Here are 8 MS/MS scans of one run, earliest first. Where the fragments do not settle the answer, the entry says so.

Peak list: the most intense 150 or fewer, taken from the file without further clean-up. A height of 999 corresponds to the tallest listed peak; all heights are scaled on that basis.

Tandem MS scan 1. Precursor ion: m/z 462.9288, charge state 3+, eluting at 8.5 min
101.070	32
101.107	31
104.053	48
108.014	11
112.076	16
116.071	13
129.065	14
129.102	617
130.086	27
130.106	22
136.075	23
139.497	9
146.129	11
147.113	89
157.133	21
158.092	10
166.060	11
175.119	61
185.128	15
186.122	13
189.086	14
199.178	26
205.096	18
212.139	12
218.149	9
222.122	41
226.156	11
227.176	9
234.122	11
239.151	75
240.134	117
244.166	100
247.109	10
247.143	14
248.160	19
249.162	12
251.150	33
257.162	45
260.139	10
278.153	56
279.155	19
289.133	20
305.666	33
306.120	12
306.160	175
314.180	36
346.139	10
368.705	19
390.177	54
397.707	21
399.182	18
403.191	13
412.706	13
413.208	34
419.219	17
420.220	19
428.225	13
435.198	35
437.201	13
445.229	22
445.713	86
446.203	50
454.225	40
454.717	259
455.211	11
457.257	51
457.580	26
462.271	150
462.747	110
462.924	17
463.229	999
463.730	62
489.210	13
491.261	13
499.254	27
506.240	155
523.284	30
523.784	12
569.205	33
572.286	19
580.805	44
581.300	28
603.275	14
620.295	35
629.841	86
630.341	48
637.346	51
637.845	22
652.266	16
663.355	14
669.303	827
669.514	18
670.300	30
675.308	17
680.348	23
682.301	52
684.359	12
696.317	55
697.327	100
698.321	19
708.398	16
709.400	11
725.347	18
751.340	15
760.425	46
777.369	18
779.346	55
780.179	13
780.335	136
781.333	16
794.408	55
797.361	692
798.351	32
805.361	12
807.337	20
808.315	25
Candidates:
* KAGRVDPSLGSTAK, probability 45%
* another sequence or form, probability 55%
Identified fragments:
a1: 101.107
y1-H2O: 129.102
y1-NH3: 130.086
y1-H2O+i: 130.106
y1: 147.113
y2: 218.149
b3-H2O: 239.151
b3-NH3: 240.134
b5-NH3(2+): 248.160
b3: 257.162
b6-NH3(2+): 305.666
b6(2+): 314.180
b8-NH3(2+): 397.707
precursor-NH3(3+): 457.257
y13(2+): 629.841
y13(2+)+i: 630.341
y7: 663.355
y8: 760.425
b8-NH3: 794.408
Likely co-fragmented peptide: KQYAEMR, charge 2, m/z 463.23; its peaks: y1 175.119, y2 306.160, b4 491.261, y4 506.240, y5 669.303, b6 751.340, y6 797.361

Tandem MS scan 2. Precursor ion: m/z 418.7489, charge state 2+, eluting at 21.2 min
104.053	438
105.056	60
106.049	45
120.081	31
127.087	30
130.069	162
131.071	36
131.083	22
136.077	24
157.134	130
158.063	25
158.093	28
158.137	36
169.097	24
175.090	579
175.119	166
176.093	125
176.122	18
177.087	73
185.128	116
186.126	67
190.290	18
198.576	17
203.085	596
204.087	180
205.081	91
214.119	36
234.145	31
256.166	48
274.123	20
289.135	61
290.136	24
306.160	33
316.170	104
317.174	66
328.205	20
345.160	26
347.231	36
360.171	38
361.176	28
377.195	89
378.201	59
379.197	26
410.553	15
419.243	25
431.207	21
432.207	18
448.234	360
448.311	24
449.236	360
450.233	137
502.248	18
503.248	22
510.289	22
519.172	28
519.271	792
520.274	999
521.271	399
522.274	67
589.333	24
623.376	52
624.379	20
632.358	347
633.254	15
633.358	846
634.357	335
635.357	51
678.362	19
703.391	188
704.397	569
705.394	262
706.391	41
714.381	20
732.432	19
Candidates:
* NVLYISK, probability 50%
* another sequence or form, probability 50%
Identified fragments:
imm(Y): 136.077
a2: 186.126
b2: 214.119
y2: 234.145
y3: 347.231
y4: 510.289
y5: 623.376
y5+i: 624.379
Likely co-fragmented peptide: MAIAAAMR, charge 2, m/z 417.72; its peaks: y1 175.119, b2 203.085, y2 306.160, b3 316.170, y3 377.195, y4 448.234, y5 519.271, y6 632.358, y7 703.391

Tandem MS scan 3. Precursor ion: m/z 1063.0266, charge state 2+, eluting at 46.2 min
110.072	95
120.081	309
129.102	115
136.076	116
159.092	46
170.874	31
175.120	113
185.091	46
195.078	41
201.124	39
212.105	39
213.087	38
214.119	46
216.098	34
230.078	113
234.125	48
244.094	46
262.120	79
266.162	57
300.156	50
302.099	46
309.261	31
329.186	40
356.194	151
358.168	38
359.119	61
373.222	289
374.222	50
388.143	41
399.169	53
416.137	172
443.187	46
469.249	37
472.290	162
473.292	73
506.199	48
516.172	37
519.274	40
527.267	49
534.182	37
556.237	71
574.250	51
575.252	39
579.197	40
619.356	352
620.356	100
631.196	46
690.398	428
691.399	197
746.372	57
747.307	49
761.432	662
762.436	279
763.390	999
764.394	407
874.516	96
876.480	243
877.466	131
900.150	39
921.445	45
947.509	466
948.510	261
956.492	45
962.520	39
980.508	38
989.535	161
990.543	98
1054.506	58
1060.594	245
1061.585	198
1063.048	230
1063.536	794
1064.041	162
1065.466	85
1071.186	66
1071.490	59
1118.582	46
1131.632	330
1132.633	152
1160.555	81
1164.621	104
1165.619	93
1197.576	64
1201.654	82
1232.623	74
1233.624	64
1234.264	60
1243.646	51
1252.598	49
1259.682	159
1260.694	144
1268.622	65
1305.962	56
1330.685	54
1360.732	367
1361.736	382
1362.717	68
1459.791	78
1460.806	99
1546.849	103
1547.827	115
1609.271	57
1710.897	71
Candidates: none found

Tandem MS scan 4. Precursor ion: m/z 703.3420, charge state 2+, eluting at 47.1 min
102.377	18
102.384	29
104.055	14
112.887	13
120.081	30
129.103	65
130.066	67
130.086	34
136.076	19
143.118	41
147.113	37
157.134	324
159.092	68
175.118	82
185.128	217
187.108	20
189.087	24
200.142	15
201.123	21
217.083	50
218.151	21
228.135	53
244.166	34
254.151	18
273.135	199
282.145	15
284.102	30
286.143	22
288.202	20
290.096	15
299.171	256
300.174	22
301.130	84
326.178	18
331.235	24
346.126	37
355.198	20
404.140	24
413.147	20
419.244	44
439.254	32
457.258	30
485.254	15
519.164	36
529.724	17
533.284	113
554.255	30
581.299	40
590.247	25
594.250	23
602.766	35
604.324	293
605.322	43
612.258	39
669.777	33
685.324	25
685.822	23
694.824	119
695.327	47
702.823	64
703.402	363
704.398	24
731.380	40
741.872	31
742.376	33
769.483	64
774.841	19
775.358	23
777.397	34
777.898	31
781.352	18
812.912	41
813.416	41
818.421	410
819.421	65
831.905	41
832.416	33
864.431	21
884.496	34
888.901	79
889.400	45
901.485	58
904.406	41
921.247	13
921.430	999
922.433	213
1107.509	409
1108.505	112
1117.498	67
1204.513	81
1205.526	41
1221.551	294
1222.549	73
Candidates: unassigned

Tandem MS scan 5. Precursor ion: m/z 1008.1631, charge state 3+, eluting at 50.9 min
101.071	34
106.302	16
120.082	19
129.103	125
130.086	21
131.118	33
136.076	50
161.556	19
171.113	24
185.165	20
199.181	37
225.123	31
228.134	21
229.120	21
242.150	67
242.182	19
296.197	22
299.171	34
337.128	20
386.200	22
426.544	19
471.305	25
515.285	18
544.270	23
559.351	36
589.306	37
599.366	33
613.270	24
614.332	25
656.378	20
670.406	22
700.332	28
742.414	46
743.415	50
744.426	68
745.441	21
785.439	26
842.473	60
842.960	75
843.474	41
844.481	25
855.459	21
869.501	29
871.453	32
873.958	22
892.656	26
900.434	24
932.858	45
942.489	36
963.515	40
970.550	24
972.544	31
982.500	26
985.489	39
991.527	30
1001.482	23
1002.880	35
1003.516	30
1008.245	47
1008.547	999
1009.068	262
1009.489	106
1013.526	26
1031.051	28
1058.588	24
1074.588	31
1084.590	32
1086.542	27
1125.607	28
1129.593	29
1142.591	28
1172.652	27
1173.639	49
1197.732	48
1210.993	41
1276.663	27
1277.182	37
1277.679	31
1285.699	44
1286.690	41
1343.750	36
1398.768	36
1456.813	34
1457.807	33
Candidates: unknown

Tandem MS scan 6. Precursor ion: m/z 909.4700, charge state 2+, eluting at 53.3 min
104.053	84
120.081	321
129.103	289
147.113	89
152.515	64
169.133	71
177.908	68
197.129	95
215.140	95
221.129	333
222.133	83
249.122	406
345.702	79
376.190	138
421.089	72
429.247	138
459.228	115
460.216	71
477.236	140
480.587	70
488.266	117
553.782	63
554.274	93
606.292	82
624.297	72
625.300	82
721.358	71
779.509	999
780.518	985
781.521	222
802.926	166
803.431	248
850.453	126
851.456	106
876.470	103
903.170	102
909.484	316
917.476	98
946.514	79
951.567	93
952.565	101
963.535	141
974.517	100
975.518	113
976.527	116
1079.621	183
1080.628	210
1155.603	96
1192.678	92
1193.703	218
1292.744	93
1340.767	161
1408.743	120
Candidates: no reliable match

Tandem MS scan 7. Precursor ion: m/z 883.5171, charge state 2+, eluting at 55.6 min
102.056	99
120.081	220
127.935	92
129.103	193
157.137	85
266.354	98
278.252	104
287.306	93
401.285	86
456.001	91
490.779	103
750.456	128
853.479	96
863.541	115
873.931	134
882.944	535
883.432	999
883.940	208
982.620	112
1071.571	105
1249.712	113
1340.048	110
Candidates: unknown

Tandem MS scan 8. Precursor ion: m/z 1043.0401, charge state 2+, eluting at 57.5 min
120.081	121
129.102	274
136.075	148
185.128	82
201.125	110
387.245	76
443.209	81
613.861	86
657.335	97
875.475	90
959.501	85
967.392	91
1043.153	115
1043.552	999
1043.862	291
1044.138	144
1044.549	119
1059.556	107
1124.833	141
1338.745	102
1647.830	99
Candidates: unknown

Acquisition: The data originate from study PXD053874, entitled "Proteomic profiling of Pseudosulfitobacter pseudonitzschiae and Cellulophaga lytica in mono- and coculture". Organisms in this study: Cellulophaga lytica and Pseudosulfitobacter pseudonitzschiae. The study examines how coculture on agar affects the proteomes of the marine bacteria Pseudosulfitobacter pseudonitzschiae SW and Cellulophaga lytica PlyA2, which interact through microbial hitchhiking. Monocultures of each strain and cocultures were grown on rich marine agar, with four biological replicate plates per condition, and analysed by label-free shotgun proteomics. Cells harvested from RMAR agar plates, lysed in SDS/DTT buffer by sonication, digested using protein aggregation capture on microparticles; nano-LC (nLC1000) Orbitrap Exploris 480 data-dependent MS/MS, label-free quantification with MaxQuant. Experimental condition: material: cells from agar colonies; medium: RMAR agar (1.2% agar). For digestion, trypsin was used. Fragmentation was carried out by HCD, with Orbitrap Exploris 480 as the instrument.